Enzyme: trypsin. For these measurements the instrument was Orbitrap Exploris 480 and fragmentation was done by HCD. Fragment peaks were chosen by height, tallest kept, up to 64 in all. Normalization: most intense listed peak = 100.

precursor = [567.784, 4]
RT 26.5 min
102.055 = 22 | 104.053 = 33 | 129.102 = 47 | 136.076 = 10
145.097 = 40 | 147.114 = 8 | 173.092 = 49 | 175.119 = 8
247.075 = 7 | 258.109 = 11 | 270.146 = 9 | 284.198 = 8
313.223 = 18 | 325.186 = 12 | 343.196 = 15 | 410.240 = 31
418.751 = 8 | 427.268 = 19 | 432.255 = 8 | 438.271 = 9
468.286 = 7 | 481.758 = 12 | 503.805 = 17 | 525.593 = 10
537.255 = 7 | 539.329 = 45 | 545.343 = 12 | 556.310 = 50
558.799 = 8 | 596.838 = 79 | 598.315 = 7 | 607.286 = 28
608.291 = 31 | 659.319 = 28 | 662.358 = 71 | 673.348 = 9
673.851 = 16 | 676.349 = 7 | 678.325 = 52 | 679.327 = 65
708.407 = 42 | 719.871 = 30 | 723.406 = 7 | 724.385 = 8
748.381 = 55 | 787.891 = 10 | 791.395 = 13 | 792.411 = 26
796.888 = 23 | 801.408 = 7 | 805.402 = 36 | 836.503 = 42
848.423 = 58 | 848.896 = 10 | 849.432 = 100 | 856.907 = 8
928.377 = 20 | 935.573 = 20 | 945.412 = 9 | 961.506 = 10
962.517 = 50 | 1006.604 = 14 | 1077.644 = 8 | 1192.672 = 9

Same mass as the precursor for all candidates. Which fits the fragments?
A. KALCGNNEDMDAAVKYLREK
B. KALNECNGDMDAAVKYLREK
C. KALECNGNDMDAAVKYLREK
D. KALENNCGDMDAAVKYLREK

Candidate B: KALNECNGDMDAAVKYLREK. b and y ions with a match: 18 for A, 24 for B, 20 for C and 21 for D.

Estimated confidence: 99%
Annotation: imm E = 102.055 | imm M = 104.053 | y(1)-18 = 129.102 | imm Y = 136.076 | y(1) = 147.114 | internal DM = 247.075 | internal DAA = 258.109 | b(5)-17^2 = 270.146 | b(3) = 313.223 | b(4)-17 = 410.240 | y(6)^2 = 418.751 | b(4) = 427.268 | y(3) = 432.255 | y(7)^2 = 468.286 | y(8)^2 = 503.805 | y(9)^2 = 539.329 | y(4) = 545.343 | b(5) = 556.310 | y(10)^2 = 596.838 | b(6) = 659.319 | y(11)^2 = 662.358 | y(5) = 708.407 | y(12)^2 = 719.871 | y(13)^2 = 748.381 | y(14)-17^2 = 796.888 | y(14)^2 = 805.402 | y(6) = 836.503 | y(15)^2 = 856.907 | b(9)-17 = 928.377 | y(7) = 935.573 | b(9) = 945.412 | y(8) = 1006.604 | y(9) = 1077.644 | y(10) = 1192.672